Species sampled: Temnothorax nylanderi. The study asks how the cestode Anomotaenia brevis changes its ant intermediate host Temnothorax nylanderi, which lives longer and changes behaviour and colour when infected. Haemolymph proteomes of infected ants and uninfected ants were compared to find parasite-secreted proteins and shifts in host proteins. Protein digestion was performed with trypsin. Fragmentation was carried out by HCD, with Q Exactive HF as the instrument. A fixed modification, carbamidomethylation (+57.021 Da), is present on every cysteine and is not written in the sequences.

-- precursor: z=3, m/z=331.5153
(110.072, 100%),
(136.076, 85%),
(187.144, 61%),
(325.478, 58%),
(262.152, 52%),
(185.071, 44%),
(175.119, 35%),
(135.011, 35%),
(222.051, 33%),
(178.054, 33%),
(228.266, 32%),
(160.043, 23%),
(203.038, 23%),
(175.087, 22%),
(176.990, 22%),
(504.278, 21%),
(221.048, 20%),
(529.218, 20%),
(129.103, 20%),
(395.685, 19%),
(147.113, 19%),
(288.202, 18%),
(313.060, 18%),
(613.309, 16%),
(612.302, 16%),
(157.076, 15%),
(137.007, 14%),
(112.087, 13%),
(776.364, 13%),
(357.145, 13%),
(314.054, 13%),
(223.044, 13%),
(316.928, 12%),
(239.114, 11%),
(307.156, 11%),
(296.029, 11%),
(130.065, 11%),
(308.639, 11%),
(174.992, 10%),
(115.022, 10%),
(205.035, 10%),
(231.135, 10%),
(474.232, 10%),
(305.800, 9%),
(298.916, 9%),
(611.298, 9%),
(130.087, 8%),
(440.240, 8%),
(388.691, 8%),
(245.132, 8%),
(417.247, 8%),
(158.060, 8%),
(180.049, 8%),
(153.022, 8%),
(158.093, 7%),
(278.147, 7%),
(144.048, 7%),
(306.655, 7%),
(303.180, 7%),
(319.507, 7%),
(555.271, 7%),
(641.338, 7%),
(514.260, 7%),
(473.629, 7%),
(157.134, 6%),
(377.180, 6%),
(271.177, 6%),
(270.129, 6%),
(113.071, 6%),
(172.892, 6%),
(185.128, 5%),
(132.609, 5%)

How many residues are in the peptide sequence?
8 residues long.

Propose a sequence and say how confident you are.
HTLHSEIR, 0.99

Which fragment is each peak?
110.072 is immonium H; 112.087 is immonium R-17; 158.093 is y1-17; 175.119 is y1; 239.114 is b2; 245.132 is b4(2+); 271.177 is y2-17; 288.202 is y2; 417.247 is y3; 504.278 is y4; 641.338 is y5

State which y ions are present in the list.
y1, y2, y3, y4 and y5.

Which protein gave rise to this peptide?
Apolipophorins (LOC112453878, A0A6J1PMU0, Temnothorax curvispinosus), residues 1873 to 1880; number of other genes with the same peptide: 1.

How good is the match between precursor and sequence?
The mass error is +4.2 ppm, as the calculated m/z is 331.5139.